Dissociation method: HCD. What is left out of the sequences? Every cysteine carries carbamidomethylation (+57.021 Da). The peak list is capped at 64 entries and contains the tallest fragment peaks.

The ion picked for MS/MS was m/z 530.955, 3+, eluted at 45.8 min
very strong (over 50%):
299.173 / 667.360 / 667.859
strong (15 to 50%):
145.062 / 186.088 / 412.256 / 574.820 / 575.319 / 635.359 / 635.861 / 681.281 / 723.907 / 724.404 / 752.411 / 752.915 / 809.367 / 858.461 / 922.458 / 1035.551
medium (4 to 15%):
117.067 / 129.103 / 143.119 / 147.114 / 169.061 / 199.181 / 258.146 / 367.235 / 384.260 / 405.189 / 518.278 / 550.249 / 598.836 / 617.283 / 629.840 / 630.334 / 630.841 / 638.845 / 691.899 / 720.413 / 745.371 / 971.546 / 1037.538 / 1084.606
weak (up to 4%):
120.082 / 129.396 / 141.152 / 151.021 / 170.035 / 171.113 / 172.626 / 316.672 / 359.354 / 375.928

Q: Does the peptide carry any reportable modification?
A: Yes, list oxidation on M12.

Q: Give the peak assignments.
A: 117.07 is a2 | 129.10 is y1-H2O | 145.06 is b2 | 147.11 is y1 | 258.15 is b3 | 299.17 is int. LGQ | 405.19 is y6++ | 412.26 is int. LGQL | 518.28 is y8++ | 574.82 is y9++ | 575.32 is y9++ isotope | 617.28 is y5-CH4SO | 629.84 is y10-H2O++ | 630.33 is y10-NH3++ | 630.84 is y10-NH3++ isotope | 635.36 is y11-CH4SO++ | 635.86 is y11-CH4SO++ isotope | 638.85 is y10++ | 667.36 is y11++ | 667.86 is y11++ isotope | 681.28 is y5 | 691.90 is y12-CH4SO++ | 720.41 is y13-CH4SO++ | 723.91 is y12++ | 752.41 is y13++ | 752.92 is y13++ isotope | 809.37 is y6 | 858.46 is y7-CH4SO | 922.46 is y7 | 971.55 is y8-CH4SO | 1035.55 is y8

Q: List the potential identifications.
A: SGLGQLILKEEM(ox)EK (prob. 0.99)

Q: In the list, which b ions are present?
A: b2 and b3.

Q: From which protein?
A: Actin-binding LIM protein 1 (ABLIM1, O14639), residues 612 to 625.